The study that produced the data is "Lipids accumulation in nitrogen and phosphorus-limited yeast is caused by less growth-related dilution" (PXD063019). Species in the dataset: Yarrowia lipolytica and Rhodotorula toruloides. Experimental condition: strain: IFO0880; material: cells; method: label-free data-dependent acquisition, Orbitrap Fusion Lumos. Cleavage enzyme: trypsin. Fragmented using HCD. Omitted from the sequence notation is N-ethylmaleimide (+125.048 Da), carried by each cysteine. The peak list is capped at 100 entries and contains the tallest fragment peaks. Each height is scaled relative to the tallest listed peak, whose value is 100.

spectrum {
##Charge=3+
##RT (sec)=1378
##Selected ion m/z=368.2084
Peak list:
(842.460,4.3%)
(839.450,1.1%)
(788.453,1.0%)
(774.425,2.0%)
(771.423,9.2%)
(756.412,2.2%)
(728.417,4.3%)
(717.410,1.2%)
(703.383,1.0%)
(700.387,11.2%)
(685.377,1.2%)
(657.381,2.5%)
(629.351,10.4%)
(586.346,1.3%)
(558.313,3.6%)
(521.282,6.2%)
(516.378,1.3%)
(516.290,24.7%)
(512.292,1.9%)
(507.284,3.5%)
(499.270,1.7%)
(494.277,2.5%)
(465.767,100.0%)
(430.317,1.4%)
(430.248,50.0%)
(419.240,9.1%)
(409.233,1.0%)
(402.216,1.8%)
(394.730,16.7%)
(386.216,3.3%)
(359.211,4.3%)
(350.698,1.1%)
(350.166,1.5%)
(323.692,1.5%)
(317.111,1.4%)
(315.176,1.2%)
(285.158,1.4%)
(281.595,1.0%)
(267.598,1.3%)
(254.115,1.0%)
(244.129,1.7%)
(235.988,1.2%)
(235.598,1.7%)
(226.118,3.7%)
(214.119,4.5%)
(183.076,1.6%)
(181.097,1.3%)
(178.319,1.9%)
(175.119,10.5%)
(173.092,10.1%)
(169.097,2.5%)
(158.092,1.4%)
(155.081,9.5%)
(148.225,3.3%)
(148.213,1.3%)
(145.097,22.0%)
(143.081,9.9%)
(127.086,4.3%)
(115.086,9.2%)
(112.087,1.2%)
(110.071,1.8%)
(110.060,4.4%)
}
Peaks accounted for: 175.119: y1+; 419.240: y3+; 323.692: y5++; 717.410: y6+; 359.211: y6++; 788.453: y7+; 394.730: y7++; 430.248: y8++; 465.767: y9++; 516.290: y10++; 173.092: b2+; 244.129: b3+; 158.092: y1-NH3+; 402.216: y3-NH3+; 558.313: y4-NH3+; 629.351: y5-NH3+; 315.176: y5-NH3++; 700.387: y6-NH3+; 350.698: y6-NH3++; 771.423: y7-NH3+; 386.216: y7-NH3++; 842.460: y8-NH3+; 507.284: y10-H2O++; 155.081: b2-H2O+; 226.118: b3-H2O+; 145.097: a2+; 115.086: AA-CO internal; 143.081: AA internal; 214.119: AAA internal; 285.158: AAAA internal; 112.087: immonium R-NH3
Sequence: ATAAAAARPFR, 99%
PTMs: none
Backbone bonds with an ion: 8 of 10
Protein: NADPH:adrenodoxin oxidoreductase, mitochondrial (FGENESH: predicted gene_9.444, A0A0K3CKM0)
Protein positions: 27-37
Observed mass: 1101.603 Da
Termini: one end was not made by the enzyme
Order not fixed by the main ion series: A7-R8, P9-F10